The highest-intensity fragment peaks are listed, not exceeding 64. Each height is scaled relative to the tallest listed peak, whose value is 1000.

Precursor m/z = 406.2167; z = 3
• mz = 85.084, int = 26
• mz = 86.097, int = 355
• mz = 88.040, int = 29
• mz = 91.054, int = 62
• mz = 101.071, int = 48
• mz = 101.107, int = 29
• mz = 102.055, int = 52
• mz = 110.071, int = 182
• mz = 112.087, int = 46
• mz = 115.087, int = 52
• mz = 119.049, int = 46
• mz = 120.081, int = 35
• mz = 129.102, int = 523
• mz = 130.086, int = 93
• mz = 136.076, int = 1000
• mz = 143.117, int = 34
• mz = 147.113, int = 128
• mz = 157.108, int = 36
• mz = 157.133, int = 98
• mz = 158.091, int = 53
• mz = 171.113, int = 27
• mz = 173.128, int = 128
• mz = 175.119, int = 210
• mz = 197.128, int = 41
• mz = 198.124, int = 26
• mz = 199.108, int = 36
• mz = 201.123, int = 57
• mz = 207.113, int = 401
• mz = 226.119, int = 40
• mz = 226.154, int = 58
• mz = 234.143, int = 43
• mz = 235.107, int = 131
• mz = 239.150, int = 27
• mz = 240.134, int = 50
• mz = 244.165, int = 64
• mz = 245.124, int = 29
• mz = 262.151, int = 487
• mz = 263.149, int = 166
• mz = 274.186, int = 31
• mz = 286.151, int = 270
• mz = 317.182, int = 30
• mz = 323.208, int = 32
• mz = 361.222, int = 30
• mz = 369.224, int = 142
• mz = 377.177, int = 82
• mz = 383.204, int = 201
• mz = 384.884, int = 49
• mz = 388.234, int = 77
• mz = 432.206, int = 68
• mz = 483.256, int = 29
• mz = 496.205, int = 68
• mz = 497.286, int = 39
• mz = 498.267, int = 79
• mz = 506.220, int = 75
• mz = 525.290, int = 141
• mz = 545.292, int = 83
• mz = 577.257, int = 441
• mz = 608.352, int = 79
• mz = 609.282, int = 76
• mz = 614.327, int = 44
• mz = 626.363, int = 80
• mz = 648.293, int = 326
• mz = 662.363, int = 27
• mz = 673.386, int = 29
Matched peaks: 147.113 y1 +K, 234.143 y2 +S, 496.205 y4 +DM[Oxidation], 609.282 y5 +I, 286.151 b2 +RE, 383.204 b3 +P, 608.352 b5 +PK, 361.222 b6^2 +I, 129.102 y1-H2O, 130.086 y1-NH3, 317.182 y3-CH4SO, 432.206 y4-CH4SO, 545.292 y5-CH4SO, 673.386 y6-CH4SO, 483.256 b8-H2O^2, 384.884 precursor-CH4SO^3, 86.097 imm(L/I), 88.040 imm(D), 101.107 imm(K), 102.055 imm(E), 112.087 imm(R-NH3)
Candidate peptides:
1. REPPKIDM[Oxidation]SK, 0.99
Modified residues: oxidation on M8
Precursor error: +0.1 ppm
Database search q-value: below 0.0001

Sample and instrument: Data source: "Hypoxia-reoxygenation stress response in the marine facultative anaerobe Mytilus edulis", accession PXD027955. Source organism: Mytilus edulis. The sample: material: digestive gland mitochondria; extract: phosphoprotein enrichment; treatment: hypoxia-reoxygenation (10 min anoxia, 15 min reoxygenation). Peptides were produced with trypsin as the protease. Data were collected on Q Exactive.